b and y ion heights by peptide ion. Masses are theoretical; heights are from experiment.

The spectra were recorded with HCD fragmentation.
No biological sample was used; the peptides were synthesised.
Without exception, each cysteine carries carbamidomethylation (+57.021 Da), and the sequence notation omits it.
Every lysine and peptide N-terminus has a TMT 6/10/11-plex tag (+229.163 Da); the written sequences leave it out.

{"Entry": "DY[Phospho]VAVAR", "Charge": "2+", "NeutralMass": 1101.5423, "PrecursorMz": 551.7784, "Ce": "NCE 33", "mz": [175.119, 246.156, 345.197, 345.224, 416.262, 515.330, 588.227, 687.295, 758.332, 857.401, 928.438], "ab": [98, 58, 12, 7, 7, 6, 10, 27, 100, 90, 46], "ann": ["y1", "y2", "b1", "y3", "y4", "y5", "b2", "b3", "b4", "b5", "b6"]}

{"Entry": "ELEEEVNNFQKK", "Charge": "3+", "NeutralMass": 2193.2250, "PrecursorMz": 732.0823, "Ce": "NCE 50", "mz": [359.213, 376.276, 472.297, 601.339, 730.382, 733.534, 859.425, 958.493, 1008.661, 1072.536, 1186.579], "ab": [100, 27, 40, 61, 52, 4, 43, 6, 1, 5, 2], "ann": ["b1", "y1", "b2", "b3", "b4", "y2", "b5", "b6", "y4", "b7", "b8"]}

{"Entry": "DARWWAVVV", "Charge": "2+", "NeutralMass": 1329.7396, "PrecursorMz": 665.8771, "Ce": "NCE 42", "mz": [118.086, 217.155, 345.197, 379.711, 416.234, 472.751, 493.782, 508.269, 557.803, 572.335, 607.338, 758.415, 944.494, 986.557, 1015.531, 1114.599], "ab": [6, 17, 25, 16, 9, 52, 3, 100, 48, 14, 9, 4, 10, 46, 21, 8], "ann": ["y1", "y2", "b1", "b4++", "b2", "b5++", "y8++", "b6++", "b7++", "b3", "b8++", "b4", "b5", "y8", "b6", "b7"]}

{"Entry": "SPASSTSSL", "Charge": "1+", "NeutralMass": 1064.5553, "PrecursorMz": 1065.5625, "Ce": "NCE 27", "mz": [317.202, 485.292, 572.324, 581.278, 659.356, 749.368, 760.404, 847.436, 934.468], "ab": [53, 25, 26, 2, 28, 100, 34, 37, 36], "ann": ["b1", "b3", "b4", "y6", "b5", "y8", "b6", "b7", "b8"]}

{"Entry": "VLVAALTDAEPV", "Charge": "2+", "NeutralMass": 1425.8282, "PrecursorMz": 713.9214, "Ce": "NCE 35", "mz": [118.086, 215.139, 329.239, 442.323, 541.391, 612.428, 683.465, 796.549, 897.597, 1012.624, 1083.661, 1212.704], "ab": [2, 100, 7, 12, 17, 25, 47, 17, 5, 14, 10, 11], "ann": ["y1", "y2", "b1", "b2", "b3", "b4", "b5", "b6", "b7", "b8", "b9", "b10"]}

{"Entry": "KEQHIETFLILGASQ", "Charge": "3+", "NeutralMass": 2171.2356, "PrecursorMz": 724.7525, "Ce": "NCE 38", "mz": [147.076, 234.108, 305.146, 358.739, 362.167, 422.768, 475.251, 491.298, 547.840, 587.428, 612.361, 662.885, 716.471, 736.419, 792.961, 844.529, 849.503, 981.588, 1223.715], "ab": [32, 43, 2, 1, 2, 3, 3, 35, 27, 2, 42, 57, 3, 100, 87, 2, 16, 2, 1], "ann": ["y1", "y2", "y3", "b2++", "y4", "b3++", "y5", "b4++", "b5++", "b1", "b6++", "b7++", "b2", "b8++", "b9++", "b3", "b10++", "b4", "b6"]}

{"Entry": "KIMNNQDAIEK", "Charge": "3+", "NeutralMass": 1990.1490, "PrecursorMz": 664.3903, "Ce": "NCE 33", "mz": [294.218, 350.760, 376.276, 416.280, 473.301, 505.318, 530.323, 594.352, 618.402, 651.866, 687.384, 689.440, 743.926, 804.466, 808.448, 932.525, 945.596], "ab": [5, 8, 34, 12, 17, 41, 21, 30, 27, 100, 53, 50, 19, 29, 13, 10, 6], "ann": ["b1++", "b2++", "y1", "b3++", "b4++", "y2", "b5++", "b6++", "y3", "b7++", "b8++", "y4", "b9++", "y5", "b10++", "y6", "b4"]}

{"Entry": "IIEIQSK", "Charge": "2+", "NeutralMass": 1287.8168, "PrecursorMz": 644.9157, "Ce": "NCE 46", "mz": [343.254, 376.276, 456.338, 463.308, 585.381, 591.366, 698.465, 704.450, 826.524, 833.493, 946.577], "ab": [100, 41, 39, 34, 76, 20, 12, 10, 5, 10, 5], "ann": ["b1", "y1", "b2", "y2", "b3", "y3", "b4", "y4", "b5", "y5", "y6"]}